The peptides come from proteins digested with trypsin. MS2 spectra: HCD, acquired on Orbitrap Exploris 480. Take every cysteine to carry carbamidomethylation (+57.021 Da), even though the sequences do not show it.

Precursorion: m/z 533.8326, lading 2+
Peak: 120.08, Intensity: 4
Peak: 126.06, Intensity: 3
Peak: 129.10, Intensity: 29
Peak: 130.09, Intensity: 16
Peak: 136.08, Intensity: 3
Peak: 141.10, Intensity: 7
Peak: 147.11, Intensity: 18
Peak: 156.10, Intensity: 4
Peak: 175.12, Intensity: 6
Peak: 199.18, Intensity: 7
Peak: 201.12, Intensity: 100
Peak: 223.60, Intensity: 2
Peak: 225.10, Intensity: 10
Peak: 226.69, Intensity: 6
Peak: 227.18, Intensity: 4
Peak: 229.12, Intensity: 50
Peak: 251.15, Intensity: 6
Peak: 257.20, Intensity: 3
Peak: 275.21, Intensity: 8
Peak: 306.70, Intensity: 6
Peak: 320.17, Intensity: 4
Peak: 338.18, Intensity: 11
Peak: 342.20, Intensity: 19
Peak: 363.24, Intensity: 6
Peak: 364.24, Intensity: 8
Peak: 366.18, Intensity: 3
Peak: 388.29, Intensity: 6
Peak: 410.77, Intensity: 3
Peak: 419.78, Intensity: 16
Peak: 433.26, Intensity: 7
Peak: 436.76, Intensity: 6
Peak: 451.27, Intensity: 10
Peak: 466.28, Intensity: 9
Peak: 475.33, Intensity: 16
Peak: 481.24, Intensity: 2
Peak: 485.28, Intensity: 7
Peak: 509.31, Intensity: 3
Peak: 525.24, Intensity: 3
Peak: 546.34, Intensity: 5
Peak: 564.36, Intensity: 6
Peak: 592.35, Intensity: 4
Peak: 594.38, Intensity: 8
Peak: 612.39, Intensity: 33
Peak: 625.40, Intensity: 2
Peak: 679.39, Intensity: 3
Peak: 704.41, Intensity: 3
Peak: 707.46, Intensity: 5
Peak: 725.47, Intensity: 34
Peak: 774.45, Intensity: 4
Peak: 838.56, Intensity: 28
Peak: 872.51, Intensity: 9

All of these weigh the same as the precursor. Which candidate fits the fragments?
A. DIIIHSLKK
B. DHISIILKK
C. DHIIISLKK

A. A count of matched b and y ions gives 14 for A, 5 for B and 7 for C.

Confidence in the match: 0.99
Explained peaks: 129.10 y1-H2O, 130.09 y1-NH3, 147.11 y1, 199.18 internal II-CO, 201.12 a2, 225.10 internal HS, 227.18 internal II, 229.12 b2, 251.15 internal IH, 257.20 y2-H2O, 275.21 y2, 306.70 y5^2, 320.17 internal IHS-H2O, 338.18 internal IHS, 342.20 b3, 363.24 y6^2, 364.24 internal IIH, 388.29 y3, 410.77 y7-H2O^2, 419.78 y7^2, 451.27 internal IIHS, 466.28 internal HSLK, 475.33 y4, 592.35 b5, 594.38 y5-H2O, 612.39 y5, 679.39 b6, 707.46 y6-H2O, 725.47 y6, 774.45 b7-H2O, 838.56 y7